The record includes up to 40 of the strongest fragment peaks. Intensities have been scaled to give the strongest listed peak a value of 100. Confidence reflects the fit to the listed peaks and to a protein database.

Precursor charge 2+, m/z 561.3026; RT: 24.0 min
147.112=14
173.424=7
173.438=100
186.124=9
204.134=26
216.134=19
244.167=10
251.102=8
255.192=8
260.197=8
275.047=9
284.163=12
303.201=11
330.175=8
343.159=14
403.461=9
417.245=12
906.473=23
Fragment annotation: y1 at 147.112, y2-H2O at 186.124, y2 at 204.134, b2 at 216.134, y3 at 303.201, b3 at 330.175, internal-NDL at 343.159, y4 at 417.245, y8 at 906.473
Peptide: SKNDLFNVGK
Probability correct: 99%
Other candidates: none
Formula: C49H80N14O16
Calculated mass: 1120.5877 Da
Mass error: +2.6 ppm
Explained intensity: 44%
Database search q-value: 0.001
From protein: Membrane protein (CD630_00290, Q18CB1)
Observed mass: 1120.591 Da

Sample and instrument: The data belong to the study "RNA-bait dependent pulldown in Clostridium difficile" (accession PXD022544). The biological material was derived from Clostridioides difficile 630. The peptides result from digestion with trypsin. Peptides were fragmented with HCD and the spectra were recorded on Orbitrap Fusion.